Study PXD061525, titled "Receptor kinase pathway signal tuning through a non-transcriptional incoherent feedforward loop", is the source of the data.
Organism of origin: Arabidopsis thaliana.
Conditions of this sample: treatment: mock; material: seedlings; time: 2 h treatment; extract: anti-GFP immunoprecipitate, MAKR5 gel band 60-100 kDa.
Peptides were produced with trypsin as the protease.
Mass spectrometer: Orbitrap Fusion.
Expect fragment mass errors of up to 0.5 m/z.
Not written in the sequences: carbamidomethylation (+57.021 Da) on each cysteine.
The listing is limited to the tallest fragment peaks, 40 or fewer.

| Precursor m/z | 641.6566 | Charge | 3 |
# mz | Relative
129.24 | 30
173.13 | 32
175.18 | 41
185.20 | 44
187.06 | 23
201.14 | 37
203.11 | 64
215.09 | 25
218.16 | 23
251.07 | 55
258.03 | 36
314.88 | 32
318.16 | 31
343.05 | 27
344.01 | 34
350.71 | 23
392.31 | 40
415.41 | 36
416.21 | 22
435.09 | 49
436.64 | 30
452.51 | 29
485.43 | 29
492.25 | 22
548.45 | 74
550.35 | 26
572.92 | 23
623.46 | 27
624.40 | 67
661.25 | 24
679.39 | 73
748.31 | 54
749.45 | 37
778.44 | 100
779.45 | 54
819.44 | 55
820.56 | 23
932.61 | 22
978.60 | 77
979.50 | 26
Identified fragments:
ion	m/z
y_1+	175.18
b_2+	203.11
y_3++	218.16
b_3+	318.16
y_4+	550.35
y_5+	679.39
y_6+	778.44
y_6+ M+1	779.45
y_8+	978.60
y_8+ M+1	979.50
Putative IDs:
1. MADITQEGVSLVEDIFR | 0.99
Chemical formula: C83H135N21O29S | Theoretical neutral mass: 1921.9455 Da | Error: +1.3 ppm | Matched intensity: 33% | Bond coverage: 8 of 16 | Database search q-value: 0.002 | Measured neutral mass: 1921.948 Da | Residues the ladder does not order: M1-A2, I4-V9, S10-L11, I15-F16